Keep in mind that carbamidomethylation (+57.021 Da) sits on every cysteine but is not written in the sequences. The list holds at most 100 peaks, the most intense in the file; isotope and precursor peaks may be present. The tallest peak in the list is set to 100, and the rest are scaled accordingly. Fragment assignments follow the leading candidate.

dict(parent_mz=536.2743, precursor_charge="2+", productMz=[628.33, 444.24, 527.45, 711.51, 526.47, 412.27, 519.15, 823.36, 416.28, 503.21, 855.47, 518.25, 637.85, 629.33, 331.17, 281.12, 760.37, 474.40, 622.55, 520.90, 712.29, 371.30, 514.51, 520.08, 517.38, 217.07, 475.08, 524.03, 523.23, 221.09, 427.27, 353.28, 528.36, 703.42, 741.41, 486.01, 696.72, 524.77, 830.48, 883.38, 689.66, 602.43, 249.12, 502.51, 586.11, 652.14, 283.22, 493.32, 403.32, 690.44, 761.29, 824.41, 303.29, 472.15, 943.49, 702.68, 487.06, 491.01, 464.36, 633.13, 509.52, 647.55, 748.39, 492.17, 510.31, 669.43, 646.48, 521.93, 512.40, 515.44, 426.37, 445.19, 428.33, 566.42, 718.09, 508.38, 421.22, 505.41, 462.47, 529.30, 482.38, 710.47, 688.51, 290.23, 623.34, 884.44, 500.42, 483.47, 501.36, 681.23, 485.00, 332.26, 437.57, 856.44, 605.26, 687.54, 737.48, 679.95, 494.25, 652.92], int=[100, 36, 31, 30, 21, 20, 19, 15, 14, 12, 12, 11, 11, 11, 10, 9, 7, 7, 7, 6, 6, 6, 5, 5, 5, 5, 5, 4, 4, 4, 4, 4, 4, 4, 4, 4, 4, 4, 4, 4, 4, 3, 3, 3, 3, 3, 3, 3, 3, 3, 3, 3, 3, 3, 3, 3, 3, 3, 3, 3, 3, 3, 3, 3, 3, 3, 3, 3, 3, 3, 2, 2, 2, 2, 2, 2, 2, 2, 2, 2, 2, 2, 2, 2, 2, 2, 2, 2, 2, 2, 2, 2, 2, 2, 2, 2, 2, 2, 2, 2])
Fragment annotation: 628.33: y6; 444.24: b4; 527.45: parent-H2O++; 416.28: a4; 855.47: y8; 629.33: y6 iso1; 331.17: b3; 217.07: b2; 523.23: b5-H2O; 427.27: b4-NH3; 741.41: y7; 403.32: y3; 669.43: b7; 445.19: b4 iso1; 290.23: y2; 856.44: y8 iso1
Sequences that fit:
1) SENLPGALDR (99%)
Modifications: none
Chemical formula: C44H74N14O17
Monoisotopic mass: 1070.5356 Da
Share of listed intensity explained: 38%
Cleavages seen: 5 of 9
Precursor neutral mass: 1070.534 Da
Residues the ladder does not order: S1-E2, P5-A7, D9-R10

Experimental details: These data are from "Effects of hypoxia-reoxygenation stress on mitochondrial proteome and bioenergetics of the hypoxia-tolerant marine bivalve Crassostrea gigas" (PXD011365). Sample species: Magallana gigas. Sample conditions: material: gill mitochondria; extract: phosphoprotein-enriched mitochondrial proteins. The peptides result from digestion with trypsin. Low-resolution MS/MS; allow 0.5 m/z on fragment masses.